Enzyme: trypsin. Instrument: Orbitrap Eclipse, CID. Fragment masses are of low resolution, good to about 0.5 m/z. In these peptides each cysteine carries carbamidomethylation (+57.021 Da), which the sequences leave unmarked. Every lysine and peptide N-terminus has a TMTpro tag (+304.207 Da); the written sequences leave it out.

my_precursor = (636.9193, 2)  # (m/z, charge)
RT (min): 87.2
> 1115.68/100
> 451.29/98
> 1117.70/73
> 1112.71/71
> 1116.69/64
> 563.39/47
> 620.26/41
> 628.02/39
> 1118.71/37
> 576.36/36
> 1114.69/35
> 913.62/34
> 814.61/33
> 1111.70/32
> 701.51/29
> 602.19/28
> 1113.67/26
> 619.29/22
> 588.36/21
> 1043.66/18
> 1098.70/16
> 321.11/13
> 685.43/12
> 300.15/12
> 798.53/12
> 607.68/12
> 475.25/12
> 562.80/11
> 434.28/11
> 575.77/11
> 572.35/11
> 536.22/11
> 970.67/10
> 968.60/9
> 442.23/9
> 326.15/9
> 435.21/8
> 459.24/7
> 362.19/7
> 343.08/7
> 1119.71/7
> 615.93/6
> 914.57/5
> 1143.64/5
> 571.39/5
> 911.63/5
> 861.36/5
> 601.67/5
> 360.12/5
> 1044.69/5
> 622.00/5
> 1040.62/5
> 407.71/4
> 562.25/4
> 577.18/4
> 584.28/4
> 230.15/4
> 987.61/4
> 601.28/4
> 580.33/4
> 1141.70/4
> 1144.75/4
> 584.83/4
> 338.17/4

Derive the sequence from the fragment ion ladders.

The precursor m/z of 636.9193 at charge 2+ translates to a neutral mass of 1271.824 Da.

The y-ion series, read from the C-terminus, with a start of 19.018 (water plus a proton):
y ion 360.12: +341.10 = a gap that this step does not resolve
y ion 459.24: +99.12 = V
y ion 572.35: +113.11 = L/I
y ion 685.43: +113.08 = L/I
y ion 798.53: +113.10 = L/I
y ion 911.63: +113.10 = L/I
From the final y ion to the whole peptide (MH+): 361.20 = G with the terminal +304.21

b series (read from the N-terminus; start 1.007, a proton):
b1 362.19: +361.18 = G with the terminal +304.21
b2 475.25: +113.06 = L/I
b3 588.36: +113.11 = L/I
b4 701.51: +113.15 = L/I
b5 814.61: +113.10 = L/I
b6 913.62: +99.01 = V
b7 970.67: +57.05 = G
b8 1098.70: +128.03 = Q
The gap from the last b ion to the whole peptide (MH+, less water) is 156.12, which corresponds to R

So the match is GLLILVGQR, and its mass works out to 1271.825 Da. Telling L from I takes more than these masses.

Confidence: 99%
Peak labels: 628.02 -> precursor-H2O++, 913.62 -> b6, 814.61 -> b5, 701.51 -> b4, 588.36 -> b3, 1098.70 -> b8, 685.43 -> y6, 798.53 -> y7, 475.25 -> b2, 572.35 -> y5, 970.67 -> b7, 442.23 -> y4-NH3, 459.24 -> y4, 362.19 -> b1, 914.57 -> b6 13C, 571.39 -> b3-NH3, 911.63 -> y8, 360.12 -> y3, 230.15 -> y4++